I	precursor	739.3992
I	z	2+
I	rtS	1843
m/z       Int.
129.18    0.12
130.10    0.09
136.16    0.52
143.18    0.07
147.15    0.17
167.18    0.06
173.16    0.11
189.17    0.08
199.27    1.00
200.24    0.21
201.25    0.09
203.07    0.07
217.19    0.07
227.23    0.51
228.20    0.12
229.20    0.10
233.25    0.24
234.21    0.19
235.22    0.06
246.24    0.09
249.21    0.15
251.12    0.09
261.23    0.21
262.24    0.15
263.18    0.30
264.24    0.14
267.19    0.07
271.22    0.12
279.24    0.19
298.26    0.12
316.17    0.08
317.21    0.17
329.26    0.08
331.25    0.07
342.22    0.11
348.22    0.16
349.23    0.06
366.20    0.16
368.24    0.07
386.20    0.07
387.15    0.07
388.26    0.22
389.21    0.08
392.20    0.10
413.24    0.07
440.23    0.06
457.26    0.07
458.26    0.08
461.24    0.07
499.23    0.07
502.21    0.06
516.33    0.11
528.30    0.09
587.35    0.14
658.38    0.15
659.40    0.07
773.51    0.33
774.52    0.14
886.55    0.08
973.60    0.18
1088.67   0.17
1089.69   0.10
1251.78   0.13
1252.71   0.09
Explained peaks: y1 +K (147.15), y2 +V (246.24), y3 +A (317.21), y4 +A (388.26), y5 +Q (516.33), y6 +A (587.35), y7 +A (658.38), y8 +D (773.51), y9 +I (886.55), y10 +S (973.60), y11 +D (1088.67), y12 +Y (1251.78), b2 +IL (227.23), y1-H2O (129.18), y5-NH3 (499.23), a2 (199.27), immonium Y (136.16), y4 isotope (389.21), y7 isotope (659.40), y8 isotope (774.52), y11 isotope (1089.69), y12 isotope (1252.71)
Assignment: ILYDSIDAAQAAVK
Match probability: 99%
Other candidates: none
Modifications: none
Calculated monoisotopic mass: 1476.7824 Da
Mass error: +1.0 ppm
Share of listed intensity explained: 50%
Protein: RNA-binding protein spenito isoform X1 (552467, A0A7M7GJM3)
Location: 429-442
Observed mass: 1476.784 Da
Termini: one end was not made by the enzyme

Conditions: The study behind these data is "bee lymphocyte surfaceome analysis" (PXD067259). Biological source: Apis mellifera. The proteins had been digested by trypsin. The peptide ions were fragmented by HCD; the mass spectrometer was Orbitrap Exploris 240. Fragment masses are of low resolution, good to about 0.5 m/z.